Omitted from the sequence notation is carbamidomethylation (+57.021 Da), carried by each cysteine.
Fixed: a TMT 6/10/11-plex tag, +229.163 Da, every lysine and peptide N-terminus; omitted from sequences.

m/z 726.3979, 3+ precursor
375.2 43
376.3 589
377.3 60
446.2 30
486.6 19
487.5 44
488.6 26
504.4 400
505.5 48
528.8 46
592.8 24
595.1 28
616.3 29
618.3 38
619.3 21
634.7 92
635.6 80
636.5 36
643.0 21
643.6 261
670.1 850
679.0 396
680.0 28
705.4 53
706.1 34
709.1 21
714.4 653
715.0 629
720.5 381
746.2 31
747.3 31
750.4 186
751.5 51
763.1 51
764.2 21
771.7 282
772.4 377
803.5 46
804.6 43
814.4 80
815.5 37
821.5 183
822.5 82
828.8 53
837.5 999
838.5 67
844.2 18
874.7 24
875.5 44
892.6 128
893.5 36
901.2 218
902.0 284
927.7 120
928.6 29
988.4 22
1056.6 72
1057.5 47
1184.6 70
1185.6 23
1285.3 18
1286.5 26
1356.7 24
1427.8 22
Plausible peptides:
#1 ALAESLLEQTAADMQK, 0.99
Modifications: only the fixed ones
Monoisotopic mass: 2176.1815 Da
Precursor error: -4.4 ppm
Share of listed intensity explained: 73%
Bond coverage: 10 of 15
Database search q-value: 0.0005
Residues whose order the peaks leave open: A1-L6
Annotation:
376.3  y1
504.4  y2
750.4  y4
821.5  y5
892.6  y6
814.4  b6
927.7  b7
1056.6  b8
528.8  b8++
1184.6  b9
643.6  b10++
1356.7  b11
679.0  b11++
1427.8  b12
714.4  b12++
772.4  b13++
837.5  b14++
803.5  y5-H2O
875.5  y6-NH3
634.7  b10-H2O++
670.1  b11-H2O++
720.5  prec-H2O+++
377.3  y1 M+1
505.5  y2 M+1
751.5  y4 M+1
815.5  b6 M+1
822.5  y5 M+1
893.5  y6 M+1
928.6  b7 M+1
1057.5  b8 M+1
1185.6  b9 M+1

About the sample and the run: The sample analysed here came from Sparus aurata. Proteins were subjected to digestion with trypsin. Dissociation method: CID. Fragment masses are of low resolution, good to about 0.5 m/z.